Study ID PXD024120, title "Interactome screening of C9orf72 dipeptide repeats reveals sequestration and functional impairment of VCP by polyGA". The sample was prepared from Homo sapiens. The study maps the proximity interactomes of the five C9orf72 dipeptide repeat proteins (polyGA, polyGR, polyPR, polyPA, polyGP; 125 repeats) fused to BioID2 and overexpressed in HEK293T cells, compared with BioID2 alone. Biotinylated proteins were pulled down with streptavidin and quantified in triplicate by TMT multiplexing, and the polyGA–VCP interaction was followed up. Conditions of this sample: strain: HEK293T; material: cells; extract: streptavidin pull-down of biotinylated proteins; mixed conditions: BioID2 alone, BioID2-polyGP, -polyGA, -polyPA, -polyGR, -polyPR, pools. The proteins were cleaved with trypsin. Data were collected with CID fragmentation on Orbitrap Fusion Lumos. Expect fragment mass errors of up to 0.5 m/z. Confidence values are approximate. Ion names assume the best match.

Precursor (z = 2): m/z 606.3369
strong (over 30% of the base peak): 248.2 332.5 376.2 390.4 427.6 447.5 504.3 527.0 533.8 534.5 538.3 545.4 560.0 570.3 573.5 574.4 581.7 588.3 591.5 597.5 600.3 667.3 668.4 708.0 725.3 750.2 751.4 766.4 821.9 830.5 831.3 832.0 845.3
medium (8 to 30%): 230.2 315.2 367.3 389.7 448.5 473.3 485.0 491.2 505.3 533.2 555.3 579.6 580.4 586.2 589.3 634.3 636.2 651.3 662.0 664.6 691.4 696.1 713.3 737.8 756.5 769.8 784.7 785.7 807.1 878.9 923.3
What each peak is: 376.2 is y1, 504.3 is y2, 667.3 is y3, 766.4 is y4, 315.2 is b3-H2O, 691.4 is b6-NH3, 597.5 is precursor-H2O(2+), 505.3 is y2 isotope, 668.4 is y3 isotope
Potential peptides:
* MNSIVYQK(tmt) (95%)
Modifications: a TMT 6/10/11-plex tag on K8 | Chemical formula: C51[13C]4H91N12[15N]O15S | Calculated monoisotopic mass: 1210.6583 Da | Error: +0.8 ppm | Share of listed intensity explained: 21% | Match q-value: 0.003 | Species: Homo sapiens | Neutral mass: 1210.659 Da | Order not fixed by the main ion series: M1-I4